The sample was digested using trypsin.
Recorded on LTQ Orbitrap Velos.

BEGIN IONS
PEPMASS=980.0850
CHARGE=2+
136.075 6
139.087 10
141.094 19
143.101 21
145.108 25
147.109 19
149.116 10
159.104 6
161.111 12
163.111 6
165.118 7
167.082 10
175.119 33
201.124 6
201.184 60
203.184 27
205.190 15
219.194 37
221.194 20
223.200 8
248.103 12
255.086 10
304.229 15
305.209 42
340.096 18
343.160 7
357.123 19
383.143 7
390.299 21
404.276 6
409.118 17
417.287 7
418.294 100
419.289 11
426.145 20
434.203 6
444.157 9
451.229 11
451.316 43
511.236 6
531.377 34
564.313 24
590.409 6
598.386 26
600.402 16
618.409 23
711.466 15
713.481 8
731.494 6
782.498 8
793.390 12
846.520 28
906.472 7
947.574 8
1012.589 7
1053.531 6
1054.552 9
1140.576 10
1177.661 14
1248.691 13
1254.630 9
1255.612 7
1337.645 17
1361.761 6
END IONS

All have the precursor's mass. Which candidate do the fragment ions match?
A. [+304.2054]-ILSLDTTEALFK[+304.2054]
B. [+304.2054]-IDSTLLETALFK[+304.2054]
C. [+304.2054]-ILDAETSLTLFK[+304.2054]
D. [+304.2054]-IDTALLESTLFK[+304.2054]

(A)

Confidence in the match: 99%
Annotated peaks: 451.316 is y1, 598.386 is y2, 711.466 is y3, 782.498 is y4, 1012.589 is y6, 418.294 is b1, 531.377 is b2, 618.409 is b3, 731.494 is b4, 846.520 is b5, 947.574 is b6, 1177.661 is b8, 1248.691 is b9, 1361.761 is b10, 600.402 is b3-H2O, 713.481 is b4-H2O, 390.299 is a1, 590.409 is a3, 305.209 is cleaved tag